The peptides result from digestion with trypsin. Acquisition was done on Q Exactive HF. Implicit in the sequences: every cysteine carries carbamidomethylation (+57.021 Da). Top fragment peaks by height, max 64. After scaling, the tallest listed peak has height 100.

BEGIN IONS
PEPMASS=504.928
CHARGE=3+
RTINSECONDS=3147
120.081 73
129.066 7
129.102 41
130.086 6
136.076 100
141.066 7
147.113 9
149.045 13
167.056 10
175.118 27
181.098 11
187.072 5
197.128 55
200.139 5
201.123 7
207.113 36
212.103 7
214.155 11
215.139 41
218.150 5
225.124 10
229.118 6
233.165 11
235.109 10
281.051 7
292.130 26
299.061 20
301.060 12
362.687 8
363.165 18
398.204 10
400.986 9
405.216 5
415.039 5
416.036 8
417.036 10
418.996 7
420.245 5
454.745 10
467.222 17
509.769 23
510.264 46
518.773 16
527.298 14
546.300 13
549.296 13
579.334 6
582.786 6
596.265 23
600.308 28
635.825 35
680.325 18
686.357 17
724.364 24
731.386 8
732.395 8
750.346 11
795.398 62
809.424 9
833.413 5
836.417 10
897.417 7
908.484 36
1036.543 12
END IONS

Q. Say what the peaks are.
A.
175.118: y1+
467.222: y3+
596.265: y4+
724.364: y5+
362.687: y5++
795.398: y6+
398.204: y6++
908.484: y7+
454.745: y7++
1036.543: y8+
518.773: y8++
600.308: y9++
635.825: y10++
509.769: y8-H2O++
510.264: y8-NH3++
225.124: b2-H2O+
215.139: a2+
200.139: int. AK
207.113: int. AY-CO
235.109: int. AY
292.130: int. YQ
363.165: int. AYQ
405.216: int. YQI
136.076: imm Y

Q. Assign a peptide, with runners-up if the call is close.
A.
1. ELAYQIAKEYER: 99%

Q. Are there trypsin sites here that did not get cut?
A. No cut occurred after K8, so the count is 1.

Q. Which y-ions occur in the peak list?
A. y1, y3, y4, y5, y6, y7, y8, y9 and y10.

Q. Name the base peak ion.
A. The ion observed at m/z 136.076 is imm Y. It represents the immonium ion of tyrosine.